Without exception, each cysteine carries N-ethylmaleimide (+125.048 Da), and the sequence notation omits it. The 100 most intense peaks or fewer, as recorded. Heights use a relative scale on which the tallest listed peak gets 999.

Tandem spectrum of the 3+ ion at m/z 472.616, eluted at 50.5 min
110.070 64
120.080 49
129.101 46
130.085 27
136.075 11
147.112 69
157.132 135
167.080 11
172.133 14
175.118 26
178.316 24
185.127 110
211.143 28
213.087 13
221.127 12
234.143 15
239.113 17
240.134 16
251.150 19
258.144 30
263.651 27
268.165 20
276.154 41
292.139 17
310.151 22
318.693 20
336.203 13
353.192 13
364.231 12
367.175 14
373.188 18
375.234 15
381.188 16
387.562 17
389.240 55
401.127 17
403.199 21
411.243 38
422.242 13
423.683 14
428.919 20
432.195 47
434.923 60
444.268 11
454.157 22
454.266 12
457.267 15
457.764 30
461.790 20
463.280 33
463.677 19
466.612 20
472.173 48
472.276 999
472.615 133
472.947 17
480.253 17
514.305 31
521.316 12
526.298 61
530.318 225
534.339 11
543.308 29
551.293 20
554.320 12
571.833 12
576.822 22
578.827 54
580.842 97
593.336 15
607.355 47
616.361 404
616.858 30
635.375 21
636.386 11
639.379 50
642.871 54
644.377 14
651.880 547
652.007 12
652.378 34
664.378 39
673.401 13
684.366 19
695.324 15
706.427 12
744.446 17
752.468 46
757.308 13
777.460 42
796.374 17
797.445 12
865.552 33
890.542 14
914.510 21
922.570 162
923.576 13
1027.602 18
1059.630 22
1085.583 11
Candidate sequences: {"LAATHGLLLHLEK": "confident, 99%"}
Modified residues: none
Elemental formula: C65H110N18O17
Monoisotopic mass: 1414.8296 Da
Matched intensity: 61%
Bond coverage: 12 of 12
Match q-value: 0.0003
Neutral mass: 1414.826 Da
Annotation:
imm. H 110.070
y1-H2O 129.101
y1-NH3 130.085
y1 147.112
a2 157.132
b2 185.127
internal-TH 239.113
internal-LH 251.150
y2-H2O 258.144
y4(2+) 263.651
y2 276.154
internal-ATH-H2O 292.139
internal-ATH 310.151
internal-LLH 364.231
internal-AATH 381.188
y10(3+) 387.562
y3 389.240
y11(3+) 411.243
y12(3+) 434.923
y8(2+) 461.790
precursor-H2O(3+) 466.612
precursor(3+) 472.615
precursor(3+) isotope 472.947
b10(2+) 514.305
y9-H2O(2+) 521.316
y4 526.298
y9(2+) 530.318
b6 551.293
y10-H2O(2+) 571.833
y10(2+) 580.842
y11-H2O(2+) 607.355
y11(2+) 616.361
y11(2+) isotope 616.858
b12(2+) 635.375
a7 636.386
y5 639.379
y12-H2O(2+) 642.871
y12(2+) 651.880
y12(2+) isotope 652.378
b7 664.378
y6 752.468
b8 777.460
y7 865.552
b9 890.542
y8 922.570
y8 isotope 923.576
b10 1027.602
y9 1059.630

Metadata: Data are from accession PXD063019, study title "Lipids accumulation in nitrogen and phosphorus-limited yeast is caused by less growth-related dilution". Species in the dataset: Yarrowia lipolytica and Rhodotorula toruloides. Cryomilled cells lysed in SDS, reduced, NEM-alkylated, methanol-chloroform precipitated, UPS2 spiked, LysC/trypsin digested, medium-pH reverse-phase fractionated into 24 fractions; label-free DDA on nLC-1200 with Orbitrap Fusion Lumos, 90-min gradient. The sample: strain: IFO0880; material: cells; method: label-free data-dependent acquisition, Orbitrap Fusion Lumos. Digestion: trypsin. For these spectra the fragmentation method was HCD.